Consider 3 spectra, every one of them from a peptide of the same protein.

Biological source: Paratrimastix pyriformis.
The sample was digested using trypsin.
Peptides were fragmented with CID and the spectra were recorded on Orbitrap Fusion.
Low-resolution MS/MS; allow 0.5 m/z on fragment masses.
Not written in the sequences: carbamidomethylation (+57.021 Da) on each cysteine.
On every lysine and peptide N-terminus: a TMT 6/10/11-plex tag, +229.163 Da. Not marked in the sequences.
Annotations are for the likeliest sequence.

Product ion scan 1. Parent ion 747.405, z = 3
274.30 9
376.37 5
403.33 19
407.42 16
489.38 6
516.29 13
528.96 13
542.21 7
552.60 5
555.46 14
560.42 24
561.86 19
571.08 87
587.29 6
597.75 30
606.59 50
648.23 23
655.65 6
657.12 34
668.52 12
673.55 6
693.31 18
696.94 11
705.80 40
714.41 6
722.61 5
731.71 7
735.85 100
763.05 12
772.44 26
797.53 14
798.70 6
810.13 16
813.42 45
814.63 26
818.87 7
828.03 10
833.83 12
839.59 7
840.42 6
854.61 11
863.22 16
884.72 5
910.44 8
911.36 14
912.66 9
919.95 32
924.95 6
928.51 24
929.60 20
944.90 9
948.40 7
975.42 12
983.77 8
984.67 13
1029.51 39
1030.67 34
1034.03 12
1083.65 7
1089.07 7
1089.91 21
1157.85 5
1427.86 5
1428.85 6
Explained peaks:
ion	m/z
y2	274.30
y3	403.33
y4	516.29
y5	587.29
y7	813.42
y7²⁺	407.42
y8	928.51
y9	1029.51
y14²⁺	722.61
b3	555.46
b4	668.52
b5	797.53
b6	912.66
b8	1083.65
b9²⁺	571.08
b10²⁺	606.59
b11²⁺	657.12
b12	1427.86
b12²⁺	714.41
b13²⁺	763.05
b15²⁺	863.22
b16²⁺	919.95
b18²⁺	1034.03
b9-H2O²⁺	561.86
y8-H2O or b16-H2O²⁺	910.44
b5 isotope	798.70
Rank 1: LLVLEDGNGATDPEALEVR - firm

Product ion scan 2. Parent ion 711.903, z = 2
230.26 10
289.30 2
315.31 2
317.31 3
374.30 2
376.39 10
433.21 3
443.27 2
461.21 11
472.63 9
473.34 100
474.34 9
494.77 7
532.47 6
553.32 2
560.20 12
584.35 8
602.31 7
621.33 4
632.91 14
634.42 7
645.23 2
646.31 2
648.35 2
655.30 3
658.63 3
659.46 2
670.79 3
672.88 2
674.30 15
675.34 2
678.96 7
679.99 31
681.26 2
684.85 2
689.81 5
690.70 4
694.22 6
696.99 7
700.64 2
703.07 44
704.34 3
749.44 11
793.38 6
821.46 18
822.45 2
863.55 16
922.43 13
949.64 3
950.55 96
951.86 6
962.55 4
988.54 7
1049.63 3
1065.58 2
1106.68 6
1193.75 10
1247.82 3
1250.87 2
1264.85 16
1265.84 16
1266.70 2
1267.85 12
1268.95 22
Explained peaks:
ion	m/z
y1	376.39
y2	473.34
y3	602.31
y4	749.44
y5	863.55
y6	962.55
y7	1049.63
y8	1106.68
b1	317.31
b2	374.30
b3	461.21
b4	560.20
b5	674.30
b6	821.46
b7	950.55
y3-H2O	584.35
b3-H2O	443.27
a1	289.30
a3	433.21
a7	922.43
precursor-H2O²⁺	703.07
y2 isotope	474.34
b5 isotope	675.34
b6 isotope	822.45
Rank 1: SGSVNFEPK - firm

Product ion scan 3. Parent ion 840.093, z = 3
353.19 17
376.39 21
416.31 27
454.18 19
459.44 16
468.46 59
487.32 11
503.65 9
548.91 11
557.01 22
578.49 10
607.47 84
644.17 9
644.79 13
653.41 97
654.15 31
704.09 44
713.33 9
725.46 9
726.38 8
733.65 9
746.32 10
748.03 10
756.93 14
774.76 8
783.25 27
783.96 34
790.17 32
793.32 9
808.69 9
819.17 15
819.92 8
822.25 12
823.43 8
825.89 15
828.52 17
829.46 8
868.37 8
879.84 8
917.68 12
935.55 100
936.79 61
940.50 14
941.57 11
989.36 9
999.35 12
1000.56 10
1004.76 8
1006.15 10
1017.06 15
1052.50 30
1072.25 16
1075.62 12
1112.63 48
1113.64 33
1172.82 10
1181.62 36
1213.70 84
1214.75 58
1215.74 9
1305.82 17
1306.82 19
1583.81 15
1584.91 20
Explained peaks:
ion	m/z
y1	376.39
y3	578.49
y4	725.46
y6	935.55
y6²⁺	468.46
y10	1305.82
y10²⁺	653.41
y11²⁺	704.09
y13²⁺	825.89
b5	868.37
b7	1112.63
b7²⁺	557.01
b8	1213.70
b10²⁺	713.33
b11²⁺	756.93
b12	1583.81
b17²⁺	1072.25
y2-H2O	459.44
y6-H2O	917.68
y8-H2O	1075.62
b11-H2O²⁺	748.03
b3-H2O or b8²⁺	607.47
b7 isotope	1113.64
b8 isotope	1214.75
Rank 1: M(+15.99)TFQDMITPDSAPLM(+15.99)TTK - firm

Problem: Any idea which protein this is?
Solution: DOMON domain-containing protein (PAPYR_83, A0ABQ8UWN4).

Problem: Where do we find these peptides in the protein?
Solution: MTFQDMITPDSAPLMTTK (139-156), SGSVNFEPK (157-165), LLVLEDGNGATDPEALEVR (192-210).

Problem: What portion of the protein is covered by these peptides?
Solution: Covered: 46 of 278 residues = 17%.